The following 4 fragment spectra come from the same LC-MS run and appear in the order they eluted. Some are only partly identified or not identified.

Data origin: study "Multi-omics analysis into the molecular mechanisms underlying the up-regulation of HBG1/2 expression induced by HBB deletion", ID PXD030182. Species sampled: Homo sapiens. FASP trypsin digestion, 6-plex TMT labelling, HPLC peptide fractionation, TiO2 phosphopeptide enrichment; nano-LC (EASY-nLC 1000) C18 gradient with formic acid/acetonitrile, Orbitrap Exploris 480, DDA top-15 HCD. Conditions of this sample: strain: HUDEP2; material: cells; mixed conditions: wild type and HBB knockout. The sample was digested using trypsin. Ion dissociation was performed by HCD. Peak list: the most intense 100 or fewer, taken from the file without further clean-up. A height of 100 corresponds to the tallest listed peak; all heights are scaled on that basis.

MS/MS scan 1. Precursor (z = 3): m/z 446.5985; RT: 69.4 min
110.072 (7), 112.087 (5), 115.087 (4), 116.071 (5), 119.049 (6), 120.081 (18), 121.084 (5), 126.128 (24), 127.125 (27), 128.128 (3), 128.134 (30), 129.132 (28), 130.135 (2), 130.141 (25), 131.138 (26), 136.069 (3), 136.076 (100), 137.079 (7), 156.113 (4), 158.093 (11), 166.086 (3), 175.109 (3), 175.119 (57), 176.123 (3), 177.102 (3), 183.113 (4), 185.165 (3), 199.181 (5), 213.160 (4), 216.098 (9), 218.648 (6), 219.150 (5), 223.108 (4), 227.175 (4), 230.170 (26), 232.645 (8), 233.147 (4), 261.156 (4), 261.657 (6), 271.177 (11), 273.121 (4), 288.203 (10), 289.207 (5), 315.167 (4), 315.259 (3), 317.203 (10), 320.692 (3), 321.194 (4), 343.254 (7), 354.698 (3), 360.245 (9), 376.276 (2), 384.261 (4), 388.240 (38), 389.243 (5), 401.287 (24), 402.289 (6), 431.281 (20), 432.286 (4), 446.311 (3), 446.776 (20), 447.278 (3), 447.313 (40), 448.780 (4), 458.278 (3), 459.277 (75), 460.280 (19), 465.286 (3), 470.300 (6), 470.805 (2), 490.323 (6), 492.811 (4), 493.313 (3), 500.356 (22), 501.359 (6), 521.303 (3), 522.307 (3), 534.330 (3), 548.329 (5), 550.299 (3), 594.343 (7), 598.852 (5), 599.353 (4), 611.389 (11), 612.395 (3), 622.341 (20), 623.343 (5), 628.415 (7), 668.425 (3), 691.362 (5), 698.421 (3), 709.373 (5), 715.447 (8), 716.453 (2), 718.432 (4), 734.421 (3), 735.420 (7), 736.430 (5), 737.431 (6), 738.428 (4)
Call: (+229.16)-SAAYSQVLLR at M+1 (99%)
Theoretical neutral mass: 1335.7713 Da
Interpreted peaks:
y1: 175.119
y2: 288.203
y3: 401.287
y4: 500.356
y5: 628.415
y6: 715.447
b1: 317.203
b2: 388.240
b3: 459.277
b4: 622.341
b5: 709.373
y1-17: 158.093
y2-17: 271.177
y3-17: 384.261
y5-17: 611.389
y6-17: 698.421
b5-18: 691.362
a2: 360.245
a3: 431.281
a4: 594.343
int VL-28: 185.165
int LL-28: 199.181
int VL: 213.160
int SQ: 216.098
int LL: 227.175
int SQV: 315.167
R-17 immonium: 112.087
Y immonium: 136.076
cleaved tag: 230.170
reporter: 126.128
reporter: 127.125
reporter: 128.128
reporter: 128.134
reporter: 129.132
reporter: 130.135
reporter: 130.141
reporter: 131.138
Y immonium+i: 137.079
y1+i: 176.123
y2+i: 289.207
b2+i: 389.243
y3+i: 402.289
a3+i: 432.286
b3+i: 460.280
y4+i: 501.359
y5-17+i: 612.395
b4+i: 623.343
y6+i: 716.453

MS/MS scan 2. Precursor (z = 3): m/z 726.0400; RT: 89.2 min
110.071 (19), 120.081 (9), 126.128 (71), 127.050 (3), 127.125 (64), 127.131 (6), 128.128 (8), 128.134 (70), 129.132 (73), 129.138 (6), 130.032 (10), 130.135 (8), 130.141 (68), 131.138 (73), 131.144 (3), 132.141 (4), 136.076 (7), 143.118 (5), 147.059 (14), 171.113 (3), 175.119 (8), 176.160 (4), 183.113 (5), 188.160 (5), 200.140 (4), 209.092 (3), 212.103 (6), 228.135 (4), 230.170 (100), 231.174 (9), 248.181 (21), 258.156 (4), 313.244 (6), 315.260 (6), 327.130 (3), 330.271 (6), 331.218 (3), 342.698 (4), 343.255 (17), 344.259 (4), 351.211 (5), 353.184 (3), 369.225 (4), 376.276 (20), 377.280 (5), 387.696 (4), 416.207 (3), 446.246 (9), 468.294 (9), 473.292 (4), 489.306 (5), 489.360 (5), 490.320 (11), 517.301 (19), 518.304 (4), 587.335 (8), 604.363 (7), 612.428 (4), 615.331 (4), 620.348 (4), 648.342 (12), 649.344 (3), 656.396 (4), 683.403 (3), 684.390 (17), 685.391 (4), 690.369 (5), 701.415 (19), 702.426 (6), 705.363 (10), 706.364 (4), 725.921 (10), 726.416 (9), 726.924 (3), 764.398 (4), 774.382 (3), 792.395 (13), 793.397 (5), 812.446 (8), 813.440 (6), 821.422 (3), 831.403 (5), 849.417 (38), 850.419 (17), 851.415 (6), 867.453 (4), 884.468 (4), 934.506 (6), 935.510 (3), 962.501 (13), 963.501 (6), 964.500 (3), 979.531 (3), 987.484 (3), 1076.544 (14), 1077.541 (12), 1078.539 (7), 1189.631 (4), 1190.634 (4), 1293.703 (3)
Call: unassigned

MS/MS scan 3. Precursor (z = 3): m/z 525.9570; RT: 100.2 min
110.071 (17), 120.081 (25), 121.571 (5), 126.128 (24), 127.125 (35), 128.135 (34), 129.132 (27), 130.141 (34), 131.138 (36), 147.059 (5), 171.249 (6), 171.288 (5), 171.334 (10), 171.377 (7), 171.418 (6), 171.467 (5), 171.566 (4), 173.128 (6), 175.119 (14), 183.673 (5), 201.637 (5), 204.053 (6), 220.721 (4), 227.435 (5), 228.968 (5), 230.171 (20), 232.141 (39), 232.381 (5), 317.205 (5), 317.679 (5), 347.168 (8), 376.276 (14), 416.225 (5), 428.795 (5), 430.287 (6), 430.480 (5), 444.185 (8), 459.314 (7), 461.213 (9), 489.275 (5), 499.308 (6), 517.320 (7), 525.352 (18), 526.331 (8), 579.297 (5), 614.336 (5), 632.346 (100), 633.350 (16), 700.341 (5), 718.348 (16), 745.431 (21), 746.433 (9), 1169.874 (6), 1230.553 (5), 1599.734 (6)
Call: (+229.16)-SISDLIGSLNN(+0.98)GR (99%)
Theoretical neutral mass: 1574.8467 Da
Error: +1.6 ppm
Interpreted peaks:
y1: 175.119
y2: 232.141
y3: 347.168
y4: 461.213
y7: 718.348
y8(2+): 416.225
b1: 317.205
b2: 430.287
b3: 517.320
b4: 632.346
b5: 745.431
y4-17: 444.185
y7-18: 700.341
b3-18: 499.308
b4-18: 614.336
cleaved tag: 230.171
reporter: 126.128
reporter: 127.125
reporter: 128.135
reporter: 129.132
reporter: 130.141
reporter: 131.138
b4+i: 633.350
b5+i: 746.433

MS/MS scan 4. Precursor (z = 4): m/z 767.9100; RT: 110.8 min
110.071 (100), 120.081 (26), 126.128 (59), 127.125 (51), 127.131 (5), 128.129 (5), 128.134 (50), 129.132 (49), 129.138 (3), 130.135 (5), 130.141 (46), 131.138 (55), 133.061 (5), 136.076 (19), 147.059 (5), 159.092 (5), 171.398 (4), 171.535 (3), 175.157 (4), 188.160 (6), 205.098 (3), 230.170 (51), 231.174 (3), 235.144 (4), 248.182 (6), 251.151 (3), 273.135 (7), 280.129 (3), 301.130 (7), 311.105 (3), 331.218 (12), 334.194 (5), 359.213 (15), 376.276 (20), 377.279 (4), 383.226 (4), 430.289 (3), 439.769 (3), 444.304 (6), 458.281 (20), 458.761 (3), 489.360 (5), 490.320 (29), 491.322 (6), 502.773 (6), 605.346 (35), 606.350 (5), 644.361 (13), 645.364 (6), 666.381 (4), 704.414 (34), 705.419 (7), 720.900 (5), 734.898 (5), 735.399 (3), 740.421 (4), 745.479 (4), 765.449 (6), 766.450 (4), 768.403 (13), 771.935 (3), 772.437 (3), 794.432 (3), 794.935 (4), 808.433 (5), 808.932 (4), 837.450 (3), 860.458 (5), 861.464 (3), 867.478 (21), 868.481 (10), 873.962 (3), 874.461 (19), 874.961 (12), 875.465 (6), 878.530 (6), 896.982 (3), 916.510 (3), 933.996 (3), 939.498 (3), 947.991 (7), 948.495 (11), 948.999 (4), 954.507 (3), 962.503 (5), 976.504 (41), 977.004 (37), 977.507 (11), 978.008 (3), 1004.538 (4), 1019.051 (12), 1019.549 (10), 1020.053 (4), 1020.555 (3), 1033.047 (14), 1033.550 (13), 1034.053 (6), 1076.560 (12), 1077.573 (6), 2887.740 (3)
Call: [+229.1629]-HGLEVIYM[+15.9949]IEPIDEYC[+71.0371]VQQLK[+229.1629] at M+3 (90%)
Interpreted peaks:
y1: 376.276
y2: 489.360
y4: 745.479
y13(2+): 939.498
b4: 666.381
b5: 765.449
b5(2+): 383.226
b6: 878.530
b6(2+): 439.769
H immonium: 110.071
Y immonium: 136.076
cleaved tag: 230.170
reporter: 126.128
reporter: 127.125
reporter: 127.131
reporter: 128.129
reporter: 128.134
reporter: 129.132
reporter: 129.138
reporter: 130.135
reporter: 130.141
reporter: 131.138
cleaved tag+i: 231.174
y1+i: 377.279
b5+i: 766.450